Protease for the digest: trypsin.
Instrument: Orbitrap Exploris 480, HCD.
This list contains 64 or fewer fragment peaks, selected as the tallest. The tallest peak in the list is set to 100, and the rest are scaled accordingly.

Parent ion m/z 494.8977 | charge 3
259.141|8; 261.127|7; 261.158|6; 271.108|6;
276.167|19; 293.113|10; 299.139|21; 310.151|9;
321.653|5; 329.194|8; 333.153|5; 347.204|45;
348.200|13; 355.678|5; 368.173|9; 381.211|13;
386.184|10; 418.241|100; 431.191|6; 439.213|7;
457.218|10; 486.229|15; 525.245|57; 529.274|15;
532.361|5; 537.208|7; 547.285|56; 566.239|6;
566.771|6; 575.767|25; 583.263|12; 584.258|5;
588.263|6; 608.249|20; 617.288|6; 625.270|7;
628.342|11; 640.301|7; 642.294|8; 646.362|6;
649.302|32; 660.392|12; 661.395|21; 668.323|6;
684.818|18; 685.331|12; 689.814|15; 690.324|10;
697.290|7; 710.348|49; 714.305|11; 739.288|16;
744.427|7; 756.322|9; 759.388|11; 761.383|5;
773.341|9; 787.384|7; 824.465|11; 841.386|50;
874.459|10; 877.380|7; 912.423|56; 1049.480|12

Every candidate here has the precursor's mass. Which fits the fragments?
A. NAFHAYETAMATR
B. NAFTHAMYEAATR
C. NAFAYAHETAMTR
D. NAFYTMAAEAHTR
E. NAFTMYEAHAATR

Choice B (NAFTHAMYEAATR). Matched b and y ions by option: 6 for A, 17 for B, 5 for C, 5 for D and 9 for E.

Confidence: confident, 99%
Peak annotations:
y2-NH3: 259.141
y2: 276.167
int YE: 293.113
int THA: 310.151
b6 2+: 321.653
y3-H2O: 329.194
b3: 333.153
y3: 347.204
y6 2+: 355.678
int FTH-H2O: 368.173
int FTH: 386.184
y4: 418.241
int AFTH: 457.218
y9 2+: 525.245
y5-H2O: 529.274
y5: 547.285
y10-H2O 2+: 566.771
y10 2+: 575.767
b6-NH3: 625.270
y11-H2O 2+: 640.301
b6: 642.294
y11 2+: 649.302
y12 2+: 684.818
y6: 710.348
b7-NH3: 756.322
b7: 773.341
y7: 841.386
y8: 912.423
y9: 1049.480